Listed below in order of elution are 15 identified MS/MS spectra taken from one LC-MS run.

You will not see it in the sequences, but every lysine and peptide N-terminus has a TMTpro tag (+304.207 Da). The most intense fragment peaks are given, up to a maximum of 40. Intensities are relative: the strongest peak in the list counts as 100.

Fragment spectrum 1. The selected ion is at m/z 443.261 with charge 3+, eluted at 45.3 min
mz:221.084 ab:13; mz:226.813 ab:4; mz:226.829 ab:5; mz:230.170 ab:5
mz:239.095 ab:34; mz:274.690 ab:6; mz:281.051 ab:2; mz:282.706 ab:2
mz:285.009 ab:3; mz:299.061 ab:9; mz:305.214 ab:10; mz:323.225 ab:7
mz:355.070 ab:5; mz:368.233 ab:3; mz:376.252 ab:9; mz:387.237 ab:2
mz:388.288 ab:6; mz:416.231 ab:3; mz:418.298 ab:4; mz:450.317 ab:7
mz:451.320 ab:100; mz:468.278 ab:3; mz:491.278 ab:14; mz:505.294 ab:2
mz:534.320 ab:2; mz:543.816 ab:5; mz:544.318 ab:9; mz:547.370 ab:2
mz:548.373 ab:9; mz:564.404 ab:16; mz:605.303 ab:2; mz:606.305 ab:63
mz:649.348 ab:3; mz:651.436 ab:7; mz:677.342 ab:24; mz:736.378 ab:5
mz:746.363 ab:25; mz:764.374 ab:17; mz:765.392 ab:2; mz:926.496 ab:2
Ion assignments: 282.706: y2^2, 305.214: cleaved tag, 376.252: b1, 451.320: y1, 491.278: b2, 564.404: y2, 606.305: b3, 649.348: a4, 651.436: y3, 677.342: b4, 736.378: a5, 746.363: b5-H2O, 764.374: b5
Best candidate: ADDASLK [98%]
Mods: only the fixed ones
Taxon: Bdellovibrio bacteriovorus

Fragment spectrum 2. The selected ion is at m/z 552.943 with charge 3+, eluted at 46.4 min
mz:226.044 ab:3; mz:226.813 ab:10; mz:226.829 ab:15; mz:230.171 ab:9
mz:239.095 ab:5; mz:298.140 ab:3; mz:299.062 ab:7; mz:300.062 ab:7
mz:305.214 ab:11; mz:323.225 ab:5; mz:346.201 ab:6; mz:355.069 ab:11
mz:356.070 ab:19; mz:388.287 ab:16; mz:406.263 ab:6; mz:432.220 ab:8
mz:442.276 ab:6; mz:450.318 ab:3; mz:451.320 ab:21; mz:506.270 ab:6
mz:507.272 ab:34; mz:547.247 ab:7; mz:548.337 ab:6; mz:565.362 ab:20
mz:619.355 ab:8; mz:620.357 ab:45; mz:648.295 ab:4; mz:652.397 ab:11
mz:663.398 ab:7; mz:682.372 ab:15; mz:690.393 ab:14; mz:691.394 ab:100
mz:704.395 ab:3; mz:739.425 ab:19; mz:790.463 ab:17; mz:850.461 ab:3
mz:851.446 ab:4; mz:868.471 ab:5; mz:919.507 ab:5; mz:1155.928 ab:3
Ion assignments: 305.214: cleaved tag, 406.263: b1, 432.220: y4, 547.247: y5, 648.295: y6, 682.372: b3
Best candidate: TFEVNNTDAEGR [90%]
Mods: only the fixed ones
Taxon: Bdellovibrio bacteriovorus
Probably mixed in: SDIAVESSNK, charge 3, m/z 553.31; its peaks: 451.320: y1, 507.272: b2, 565.362: y2, 620.357: b3, 652.397: y3, 691.394: b4, 739.425: y4, 790.463: b5, 868.471: y5, 919.507: b6

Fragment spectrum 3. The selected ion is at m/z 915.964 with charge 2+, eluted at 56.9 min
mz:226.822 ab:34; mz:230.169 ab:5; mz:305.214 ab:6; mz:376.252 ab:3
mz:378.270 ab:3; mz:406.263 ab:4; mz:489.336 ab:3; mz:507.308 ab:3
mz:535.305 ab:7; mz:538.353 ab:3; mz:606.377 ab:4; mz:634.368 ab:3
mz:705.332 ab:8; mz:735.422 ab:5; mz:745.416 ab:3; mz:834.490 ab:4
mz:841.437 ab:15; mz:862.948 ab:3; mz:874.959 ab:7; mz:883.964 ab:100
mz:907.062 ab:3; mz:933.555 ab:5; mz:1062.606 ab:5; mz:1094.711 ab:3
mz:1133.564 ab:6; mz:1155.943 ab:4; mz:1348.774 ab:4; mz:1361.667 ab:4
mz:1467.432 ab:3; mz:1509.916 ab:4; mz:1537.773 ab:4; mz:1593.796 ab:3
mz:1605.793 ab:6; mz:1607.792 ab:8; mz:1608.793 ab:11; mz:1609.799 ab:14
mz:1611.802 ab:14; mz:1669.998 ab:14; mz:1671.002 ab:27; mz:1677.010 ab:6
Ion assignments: 305.214: cleaved tag, 378.270: a1, 406.263: b1, 507.308: a2, 535.305: b2, 606.377: a3, 634.368: b3, 705.332: y6-CH4SO, 735.422: b4, 834.490: b5, 883.964: precursor-CH4SO^2, 933.555: b6, 1062.606: b7, 1133.564: y10-CH4SO, 1361.667: y12-CH4SO
Best candidate: TEVTVVEGM(ox)QFDR [90%]
Mods: oxidation on M9
Taxon: Bdellovibrio bacteriovorus

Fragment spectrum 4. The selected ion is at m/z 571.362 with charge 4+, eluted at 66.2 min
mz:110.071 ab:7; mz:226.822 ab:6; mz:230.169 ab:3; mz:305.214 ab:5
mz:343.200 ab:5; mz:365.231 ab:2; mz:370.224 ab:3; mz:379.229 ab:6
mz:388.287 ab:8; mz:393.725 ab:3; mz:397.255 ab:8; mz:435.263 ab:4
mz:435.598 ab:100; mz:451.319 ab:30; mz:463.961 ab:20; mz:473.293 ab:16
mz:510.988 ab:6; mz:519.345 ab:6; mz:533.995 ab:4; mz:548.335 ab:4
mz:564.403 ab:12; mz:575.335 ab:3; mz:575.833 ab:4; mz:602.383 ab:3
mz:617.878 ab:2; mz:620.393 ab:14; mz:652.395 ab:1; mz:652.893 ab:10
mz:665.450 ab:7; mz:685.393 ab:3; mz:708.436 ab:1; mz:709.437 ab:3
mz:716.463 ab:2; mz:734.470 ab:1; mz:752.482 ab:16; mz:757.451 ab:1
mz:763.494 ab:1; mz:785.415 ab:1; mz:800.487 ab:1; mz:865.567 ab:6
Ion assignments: 110.071: Imm-H, 305.214: cleaved tag, 370.224: b4-H2O^2, 379.229: b4^2, 397.255: b5^3, 435.598: b6^3, 451.319: y1, 473.293: b7^3, 510.988: b8^3, 519.345: b2, 548.335: int. KD, 564.403: y2, 602.383: b3-H2O, 620.393: b3, 652.893: b6^2, 665.450: y3, 685.393: int. HKD, 709.437: b7^2, 734.470: y4-H2O, 752.482: y4, 757.451: b4, 763.494: y8^2, 800.487: b9-H2O^2, 865.567: y5
Best candidate: TLTHKDILSTIK [99%]
Mods: only the fixed ones
Taxon: Bdellovibrio bacteriovorus

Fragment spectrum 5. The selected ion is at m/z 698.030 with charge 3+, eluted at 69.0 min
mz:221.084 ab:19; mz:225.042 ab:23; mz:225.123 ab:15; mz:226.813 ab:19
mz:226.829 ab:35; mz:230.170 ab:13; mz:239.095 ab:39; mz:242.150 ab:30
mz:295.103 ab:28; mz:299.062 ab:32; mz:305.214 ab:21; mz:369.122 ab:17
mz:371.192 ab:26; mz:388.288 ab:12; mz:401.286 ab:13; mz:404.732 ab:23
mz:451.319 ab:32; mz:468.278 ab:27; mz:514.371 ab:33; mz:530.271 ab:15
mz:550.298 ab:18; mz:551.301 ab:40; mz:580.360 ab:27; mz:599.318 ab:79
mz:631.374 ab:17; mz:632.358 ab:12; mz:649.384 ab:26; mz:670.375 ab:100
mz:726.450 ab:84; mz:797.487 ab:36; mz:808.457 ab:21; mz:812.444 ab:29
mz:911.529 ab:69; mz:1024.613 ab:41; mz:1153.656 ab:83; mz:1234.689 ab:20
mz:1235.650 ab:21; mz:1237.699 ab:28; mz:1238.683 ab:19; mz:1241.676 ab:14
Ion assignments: 305.214: cleaved tag, 404.732: y4^2, 451.319: y1, 580.360: y2, 631.374: b4-H2O, 649.384: b4, 808.457: y4, 812.444: b5
Best candidate: ASVSYLEDDPMEK [90%]
Mods: only the fixed ones
Taxon: Bdellovibrio bacteriovorus

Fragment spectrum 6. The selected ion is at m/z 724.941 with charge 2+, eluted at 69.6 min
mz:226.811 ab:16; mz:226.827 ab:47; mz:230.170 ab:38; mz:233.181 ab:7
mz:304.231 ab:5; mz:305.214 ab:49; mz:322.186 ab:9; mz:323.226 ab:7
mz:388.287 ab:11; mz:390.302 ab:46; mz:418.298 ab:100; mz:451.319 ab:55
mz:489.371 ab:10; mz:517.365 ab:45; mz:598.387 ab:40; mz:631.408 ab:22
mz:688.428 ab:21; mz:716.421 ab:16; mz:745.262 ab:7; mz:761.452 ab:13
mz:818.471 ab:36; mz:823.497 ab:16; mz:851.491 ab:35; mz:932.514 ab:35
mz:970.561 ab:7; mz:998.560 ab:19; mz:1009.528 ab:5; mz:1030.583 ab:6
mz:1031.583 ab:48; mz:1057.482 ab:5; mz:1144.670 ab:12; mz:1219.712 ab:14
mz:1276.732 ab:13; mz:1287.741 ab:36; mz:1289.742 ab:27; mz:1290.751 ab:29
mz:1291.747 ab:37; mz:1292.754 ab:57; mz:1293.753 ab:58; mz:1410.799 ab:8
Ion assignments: 305.214: cleaved tag, 390.302: a1, 418.298: b1, 451.319: y1, 489.371: a2, 517.365: b2, 598.387: y2, 631.408: b3, 688.428: b4, 716.421: precursor-NH3^2, 761.452: y3, 818.471: y4, 823.497: a5, 851.491: b5, 932.514: y5, 970.561: a6, 998.560: b6, 1031.583: y6
Best candidate: IVNGYFK [99%]
Mods: only the fixed ones
Taxon: Bdellovibrio bacteriovorus

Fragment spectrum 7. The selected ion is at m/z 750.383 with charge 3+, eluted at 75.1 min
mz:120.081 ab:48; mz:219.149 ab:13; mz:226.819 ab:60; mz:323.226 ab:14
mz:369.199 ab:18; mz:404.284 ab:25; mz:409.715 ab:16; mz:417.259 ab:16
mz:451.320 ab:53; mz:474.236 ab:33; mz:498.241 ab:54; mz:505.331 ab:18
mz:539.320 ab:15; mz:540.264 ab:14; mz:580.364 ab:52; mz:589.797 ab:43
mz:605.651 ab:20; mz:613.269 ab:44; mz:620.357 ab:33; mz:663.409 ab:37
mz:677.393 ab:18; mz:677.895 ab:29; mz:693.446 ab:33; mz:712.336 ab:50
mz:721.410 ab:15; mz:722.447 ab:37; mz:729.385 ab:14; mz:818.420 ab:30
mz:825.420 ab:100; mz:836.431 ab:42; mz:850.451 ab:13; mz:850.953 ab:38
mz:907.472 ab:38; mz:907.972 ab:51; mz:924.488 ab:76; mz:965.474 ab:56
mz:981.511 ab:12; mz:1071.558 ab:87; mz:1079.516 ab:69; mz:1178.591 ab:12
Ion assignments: 120.081: Imm-F, 369.199: y3, 404.284: b1, 498.241: y4, 505.331: b2, 613.269: y5, 620.357: b3, 712.336: y6, 818.420: b5-H2O, 825.420: y7, 836.431: b5, 924.488: y8, 965.474: b6, 1071.558: y9, 1079.516: b7, 1178.591: b8
Best candidate: VTDESENVFVLVDEGHR [99%]
Mods: only the fixed ones
Taxon: Bdellovibrio bacteriovorus

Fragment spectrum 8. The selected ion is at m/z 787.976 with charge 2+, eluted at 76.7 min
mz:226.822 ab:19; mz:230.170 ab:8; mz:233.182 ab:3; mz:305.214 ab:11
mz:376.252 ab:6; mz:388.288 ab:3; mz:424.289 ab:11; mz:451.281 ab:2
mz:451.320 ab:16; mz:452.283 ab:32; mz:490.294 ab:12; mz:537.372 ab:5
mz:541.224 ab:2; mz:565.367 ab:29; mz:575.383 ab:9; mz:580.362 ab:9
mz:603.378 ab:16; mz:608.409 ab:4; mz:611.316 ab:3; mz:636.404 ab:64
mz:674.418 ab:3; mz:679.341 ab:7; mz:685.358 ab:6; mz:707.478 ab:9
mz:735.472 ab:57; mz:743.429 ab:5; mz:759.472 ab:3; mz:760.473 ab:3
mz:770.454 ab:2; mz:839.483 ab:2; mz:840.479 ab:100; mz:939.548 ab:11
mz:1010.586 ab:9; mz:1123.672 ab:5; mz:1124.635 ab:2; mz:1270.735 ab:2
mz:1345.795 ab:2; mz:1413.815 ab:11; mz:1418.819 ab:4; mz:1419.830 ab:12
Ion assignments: 305.214: cleaved tag, 424.289: a1, 451.320: y1, 452.283: b1, 537.372: a2, 565.367: b2, 580.362: y2, 608.409: a3, 636.404: b3, 707.478: a4, 735.472: b4, 743.429: y3, 840.479: y4, 939.548: y5, 1010.586: y6, 1123.672: y7, 1124.635: b7
Best candidate: FIAVPYEK [99%]
Mods: only the fixed ones
Taxon: Bdellovibrio bacteriovorus

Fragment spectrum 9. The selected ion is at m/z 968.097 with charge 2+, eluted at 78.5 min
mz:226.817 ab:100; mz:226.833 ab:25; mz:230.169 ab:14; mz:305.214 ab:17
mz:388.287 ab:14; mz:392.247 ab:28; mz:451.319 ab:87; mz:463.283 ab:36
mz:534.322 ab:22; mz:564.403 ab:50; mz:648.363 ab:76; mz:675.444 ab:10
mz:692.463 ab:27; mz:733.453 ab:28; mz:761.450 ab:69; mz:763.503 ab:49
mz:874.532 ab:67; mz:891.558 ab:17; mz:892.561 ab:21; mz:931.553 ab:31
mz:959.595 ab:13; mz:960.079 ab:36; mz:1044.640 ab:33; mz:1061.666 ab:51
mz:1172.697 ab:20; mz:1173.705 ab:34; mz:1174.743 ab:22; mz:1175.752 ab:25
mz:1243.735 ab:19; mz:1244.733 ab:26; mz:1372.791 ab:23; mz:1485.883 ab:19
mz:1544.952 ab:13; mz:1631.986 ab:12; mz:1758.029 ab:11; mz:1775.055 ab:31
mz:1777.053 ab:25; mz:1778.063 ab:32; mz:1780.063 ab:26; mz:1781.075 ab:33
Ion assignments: 305.214: cleaved tag, 392.247: b1, 451.319: y1, 463.283: b2, 534.322: b3, 564.403: y2, 648.363: b4, 675.444: y3-NH3, 692.463: y3, 733.453: a5, 761.450: b5, 763.503: y4, 874.532: b6, 891.558: y5, 931.553: b7, 959.595: precursor-NH3^2, 1044.640: b8, 1061.666: y7, 1172.697: b9, 1174.743: y8, 1175.752: y8+i, 1243.735: b10, 1244.733: b10+i
Best candidate: SAANILGLQAQIK [99%]
Mods: only the fixed ones
Taxon: Bdellovibrio bacteriovorus

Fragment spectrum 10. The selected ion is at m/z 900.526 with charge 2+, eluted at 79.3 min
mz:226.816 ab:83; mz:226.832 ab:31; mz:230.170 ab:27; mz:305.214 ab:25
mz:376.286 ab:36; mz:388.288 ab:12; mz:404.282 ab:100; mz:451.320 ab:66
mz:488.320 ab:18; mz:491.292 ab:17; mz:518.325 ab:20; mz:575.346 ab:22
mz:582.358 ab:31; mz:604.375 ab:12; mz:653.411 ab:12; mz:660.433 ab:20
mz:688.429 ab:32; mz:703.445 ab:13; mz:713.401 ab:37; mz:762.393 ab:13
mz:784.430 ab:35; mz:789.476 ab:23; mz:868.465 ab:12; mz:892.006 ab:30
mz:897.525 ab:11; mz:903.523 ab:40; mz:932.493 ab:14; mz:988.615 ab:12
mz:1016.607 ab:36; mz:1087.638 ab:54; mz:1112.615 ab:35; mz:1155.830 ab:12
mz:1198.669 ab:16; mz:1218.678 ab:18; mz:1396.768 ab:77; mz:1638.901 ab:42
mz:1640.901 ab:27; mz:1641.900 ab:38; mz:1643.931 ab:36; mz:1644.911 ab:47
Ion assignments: 305.214: cleaved tag, 376.286: a1, 404.282: b1, 451.320: y1, 518.325: b2, 575.346: b3, 582.358: y2, 660.433: a4, 688.429: b4, 713.401: y3, 784.430: y4, 789.476: b5, 892.006: precursor-NH3^2, 897.525: y5, 903.523: b6, 988.615: a7, 1016.607: b7, 1087.638: b8, 1112.615: y7, 1218.678: b9, 1396.768: y10
Best candidate: VNGITNLAMMK [99%]
Mods: only the fixed ones
Taxon: Bdellovibrio bacteriovorus

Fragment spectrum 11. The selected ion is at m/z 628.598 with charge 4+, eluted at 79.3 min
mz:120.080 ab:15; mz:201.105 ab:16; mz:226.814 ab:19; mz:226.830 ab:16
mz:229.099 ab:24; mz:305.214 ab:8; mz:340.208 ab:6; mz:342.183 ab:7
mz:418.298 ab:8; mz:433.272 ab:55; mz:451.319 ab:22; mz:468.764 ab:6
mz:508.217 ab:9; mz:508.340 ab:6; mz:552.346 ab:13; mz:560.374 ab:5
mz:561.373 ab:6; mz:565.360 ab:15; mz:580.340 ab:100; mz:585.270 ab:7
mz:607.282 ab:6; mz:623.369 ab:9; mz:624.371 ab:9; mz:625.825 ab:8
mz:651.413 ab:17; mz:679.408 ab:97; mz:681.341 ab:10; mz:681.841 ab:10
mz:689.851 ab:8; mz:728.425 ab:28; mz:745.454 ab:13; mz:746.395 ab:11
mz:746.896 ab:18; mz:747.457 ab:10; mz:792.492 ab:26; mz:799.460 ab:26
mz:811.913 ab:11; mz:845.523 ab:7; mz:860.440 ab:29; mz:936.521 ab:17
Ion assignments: 120.080: Imm-F, 201.105: int. PM-CO, 229.099: int. PM, 305.214: cleaved tag, 342.183: int. IPM, 433.272: b1, 451.319: y1, 468.764: y5^2, 552.346: a2, 565.360: y2, 580.340: b2, 585.270: int. PMIQD, 625.825: y8^2, 651.413: a3, 679.408: b3, 681.341: y9-NH3^2, 681.841: y9-NH3^2+i, 689.851: y9^2, 728.425: y3, 746.395: y10^2, 746.896: y10^2+i, 792.492: b4, 799.460: y4, 811.913: y11^2, 860.440: y12^2, 936.521: y5
Best candidate: QFVIPMIQDQAHAYNK [99%]
Mods: only the fixed ones
Taxon: Bdellovibrio bacteriovorus

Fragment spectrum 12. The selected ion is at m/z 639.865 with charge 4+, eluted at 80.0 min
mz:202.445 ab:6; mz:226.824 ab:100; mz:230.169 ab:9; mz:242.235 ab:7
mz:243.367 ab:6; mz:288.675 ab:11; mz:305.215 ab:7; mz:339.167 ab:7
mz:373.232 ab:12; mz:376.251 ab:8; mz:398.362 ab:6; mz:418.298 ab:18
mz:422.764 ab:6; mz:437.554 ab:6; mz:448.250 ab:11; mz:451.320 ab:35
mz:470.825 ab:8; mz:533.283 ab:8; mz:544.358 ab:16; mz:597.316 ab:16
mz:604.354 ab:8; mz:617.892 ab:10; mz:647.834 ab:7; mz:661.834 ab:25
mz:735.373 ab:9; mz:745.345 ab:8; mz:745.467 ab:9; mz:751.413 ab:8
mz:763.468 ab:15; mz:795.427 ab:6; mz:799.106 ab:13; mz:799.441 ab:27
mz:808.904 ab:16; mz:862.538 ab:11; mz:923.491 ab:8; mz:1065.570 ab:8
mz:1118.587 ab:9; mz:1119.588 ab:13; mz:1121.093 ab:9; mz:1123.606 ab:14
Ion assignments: 288.675: b2^2, 305.215: cleaved tag, 451.320: y1, 470.825: y3^2, 533.283: b7^2, 544.358: y4^2, 597.316: b8^2, 617.892: y5^2, 661.834: b9^2, 735.373: b10^2, 808.904: b11^2, 923.491: b5, 1065.570: b7
Best candidate: RDAFEAAQEFFGKK [99%]
Mods: only the fixed ones
Taxon: Bdellovibrio bacteriovorus

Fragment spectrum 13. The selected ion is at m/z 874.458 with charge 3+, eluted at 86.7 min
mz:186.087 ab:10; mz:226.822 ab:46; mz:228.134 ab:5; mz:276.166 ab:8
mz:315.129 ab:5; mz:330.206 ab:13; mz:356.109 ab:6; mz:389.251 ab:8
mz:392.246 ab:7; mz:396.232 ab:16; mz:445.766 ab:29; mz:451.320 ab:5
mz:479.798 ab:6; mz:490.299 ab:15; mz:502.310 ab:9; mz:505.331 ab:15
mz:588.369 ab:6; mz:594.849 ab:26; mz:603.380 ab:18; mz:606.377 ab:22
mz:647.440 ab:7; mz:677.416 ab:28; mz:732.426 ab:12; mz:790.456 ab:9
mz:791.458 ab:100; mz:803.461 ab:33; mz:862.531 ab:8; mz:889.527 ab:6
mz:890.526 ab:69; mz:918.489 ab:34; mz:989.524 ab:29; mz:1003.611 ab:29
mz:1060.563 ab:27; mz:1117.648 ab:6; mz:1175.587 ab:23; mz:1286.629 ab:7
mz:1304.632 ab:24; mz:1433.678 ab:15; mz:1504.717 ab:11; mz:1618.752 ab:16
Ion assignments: 186.087: int. AN, 228.134: int. IN, 276.166: y2, 315.129: int. NAE, 389.251: y3, 392.246: b1, 490.299: y4, 505.331: b2, 588.369: b3-H2O, 603.380: y5, 606.377: b3, 677.416: b4, 732.426: y6, 791.458: b5, 803.461: y7, 862.531: a6, 890.526: b6, 918.489: y8, 989.524: y9, 1003.611: b7, 1060.563: y10, 1117.648: b8, 1175.587: y11, 1286.629: y12-H2O, 1304.632: y12, 1433.678: y13, 1504.717: y14, 1618.752: y15
Best candidate: SITANVINAEEDAADAELTLTR [99%]
Mods: only the fixed ones
Taxon: Bdellovibrio bacteriovorus

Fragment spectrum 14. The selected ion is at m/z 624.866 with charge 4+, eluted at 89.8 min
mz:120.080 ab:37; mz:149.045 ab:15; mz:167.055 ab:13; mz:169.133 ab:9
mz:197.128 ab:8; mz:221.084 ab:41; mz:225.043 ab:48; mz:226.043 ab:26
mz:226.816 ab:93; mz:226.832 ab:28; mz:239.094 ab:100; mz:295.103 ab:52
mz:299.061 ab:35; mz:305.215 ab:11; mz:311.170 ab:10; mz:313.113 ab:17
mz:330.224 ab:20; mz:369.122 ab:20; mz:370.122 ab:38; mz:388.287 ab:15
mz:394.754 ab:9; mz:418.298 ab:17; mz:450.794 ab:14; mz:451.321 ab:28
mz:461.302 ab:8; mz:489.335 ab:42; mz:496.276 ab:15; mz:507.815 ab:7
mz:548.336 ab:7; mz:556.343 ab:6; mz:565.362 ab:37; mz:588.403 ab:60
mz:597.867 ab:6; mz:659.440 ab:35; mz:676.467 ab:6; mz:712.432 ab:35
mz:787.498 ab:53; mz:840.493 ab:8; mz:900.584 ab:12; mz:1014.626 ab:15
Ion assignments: 120.080: Imm-F, 305.215: cleaved tag, 311.170: int. NPV, 418.298: b1, 451.321: y1, 489.335: b2, 496.276: int. PVLAD, 548.336: y2-NH3, 565.362: y2, 588.403: b3, 659.440: b4, 712.432: y3, 787.498: b5, 840.493: y4, 900.584: b6, 1014.626: b7
Best candidate: IAVAQINPVLADFQFNK [99%]
Mods: only the fixed ones
Taxon: Bdellovibrio bacteriovorus

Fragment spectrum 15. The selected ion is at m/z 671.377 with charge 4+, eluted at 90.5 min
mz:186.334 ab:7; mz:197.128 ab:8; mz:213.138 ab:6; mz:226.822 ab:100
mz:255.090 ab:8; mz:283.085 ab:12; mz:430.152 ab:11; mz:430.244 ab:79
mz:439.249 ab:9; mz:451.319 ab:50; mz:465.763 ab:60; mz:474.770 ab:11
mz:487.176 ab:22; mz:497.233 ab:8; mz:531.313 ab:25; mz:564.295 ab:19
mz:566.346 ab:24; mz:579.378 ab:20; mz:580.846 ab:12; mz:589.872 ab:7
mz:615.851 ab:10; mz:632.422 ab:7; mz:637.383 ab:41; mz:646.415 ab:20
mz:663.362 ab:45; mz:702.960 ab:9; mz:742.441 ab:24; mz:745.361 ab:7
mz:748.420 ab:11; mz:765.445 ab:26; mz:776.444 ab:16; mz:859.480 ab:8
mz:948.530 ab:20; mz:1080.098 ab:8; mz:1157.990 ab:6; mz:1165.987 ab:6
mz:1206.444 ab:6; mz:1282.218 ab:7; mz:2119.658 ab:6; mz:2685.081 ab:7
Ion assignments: 451.319: y1, 564.295: b3, 566.346: y2, 637.383: y3, 663.362: b4, 748.420: y4-NH3, 765.445: y4, 776.444: b5, 859.480: b6-H2O, 948.530: b7
Best candidate: SGDVLTALVLMQTGNIQADK [90%]
Mods: only the fixed ones
Taxon: Bdellovibrio bacteriovorus

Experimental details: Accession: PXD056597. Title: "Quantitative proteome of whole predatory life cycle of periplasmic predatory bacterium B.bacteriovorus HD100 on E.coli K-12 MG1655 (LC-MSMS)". Material from Bdellovibrio bacteriovorus HD100 was analysed. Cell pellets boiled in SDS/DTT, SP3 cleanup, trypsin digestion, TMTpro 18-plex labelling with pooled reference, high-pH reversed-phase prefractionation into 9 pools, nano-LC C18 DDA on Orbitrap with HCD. Conditions of this sample: strain: HD100 and K-12 MG1655; material: cell pellet; genotype: wild type; medium: Ca/HEPES buffer. Protease: trypsin. Spectra were acquired on Orbitrap Fusion Lumos.